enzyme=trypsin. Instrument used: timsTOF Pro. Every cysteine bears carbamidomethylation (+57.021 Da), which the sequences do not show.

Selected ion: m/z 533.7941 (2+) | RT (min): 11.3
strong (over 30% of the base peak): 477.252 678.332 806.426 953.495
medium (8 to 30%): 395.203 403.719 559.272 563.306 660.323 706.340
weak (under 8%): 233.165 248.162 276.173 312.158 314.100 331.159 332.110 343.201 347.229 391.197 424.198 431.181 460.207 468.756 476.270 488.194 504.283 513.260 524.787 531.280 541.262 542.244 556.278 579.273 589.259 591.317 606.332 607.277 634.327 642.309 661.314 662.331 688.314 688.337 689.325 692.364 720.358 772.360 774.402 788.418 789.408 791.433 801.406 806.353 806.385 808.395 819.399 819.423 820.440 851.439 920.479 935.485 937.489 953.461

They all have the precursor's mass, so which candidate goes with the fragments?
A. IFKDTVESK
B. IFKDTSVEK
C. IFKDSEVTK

(C)

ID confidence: very strong
Peak annotations: y2 at 248.162, y3 at 347.229, y4 at 476.270, y5 at 563.306, y6 at 678.332, y7 at 806.426, y7(2+) at 403.719, y8 at 953.495, y8(2+) at 477.252, b4 at 504.283, b5 at 591.317, b6 at 720.358, b7 at 819.423, b8 at 920.479, y6-H2O at 660.323, y6-NH3 at 661.314, y6-NH3(2+) at 331.159, y7-H2O at 788.418, y7-NH3 at 789.408, y7-NH3(2+) at 395.203, y8-H2O at 935.485, b7-H2O at 801.406, a2 at 233.165, a6 at 692.364, a7 at 791.433, prec-H2O(2+) at 524.787, FK internal at 276.173, DSE-H2O internal at 314.100, DSE internal at 332.110, FKD internal at 391.197, DSEV internal at 431.181, KDSE internal at 460.207